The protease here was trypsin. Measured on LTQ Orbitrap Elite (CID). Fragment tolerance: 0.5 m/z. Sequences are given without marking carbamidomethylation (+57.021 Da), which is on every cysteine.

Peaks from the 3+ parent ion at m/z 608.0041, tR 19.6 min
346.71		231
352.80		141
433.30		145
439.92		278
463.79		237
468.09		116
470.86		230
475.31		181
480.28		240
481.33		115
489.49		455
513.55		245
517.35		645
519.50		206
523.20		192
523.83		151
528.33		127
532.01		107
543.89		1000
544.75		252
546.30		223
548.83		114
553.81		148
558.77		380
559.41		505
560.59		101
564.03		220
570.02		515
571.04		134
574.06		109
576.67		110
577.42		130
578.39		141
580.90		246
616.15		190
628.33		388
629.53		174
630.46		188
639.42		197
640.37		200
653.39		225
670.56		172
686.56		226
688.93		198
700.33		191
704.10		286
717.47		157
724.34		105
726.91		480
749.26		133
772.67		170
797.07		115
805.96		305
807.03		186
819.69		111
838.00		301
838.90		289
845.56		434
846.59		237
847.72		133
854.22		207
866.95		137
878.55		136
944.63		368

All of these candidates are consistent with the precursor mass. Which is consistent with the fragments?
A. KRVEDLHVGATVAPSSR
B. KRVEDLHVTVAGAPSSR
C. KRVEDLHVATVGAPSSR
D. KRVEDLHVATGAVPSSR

The answer is A. Matched b and y ion counts: 14 for A, 12 for B, 12 for C and 11 for D.

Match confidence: 0.99
Interpreted peaks:
  439.92 b7(2+)
  489.49 b8(2+)
  517.35 y5
  628.33 b5
  629.53 b5 M+1
  653.39 b12(2+)
  688.93 b13(2+)
  717.47 y7
  845.56 y9
  846.59 y9 M+1
  878.55 b7
  944.63 y10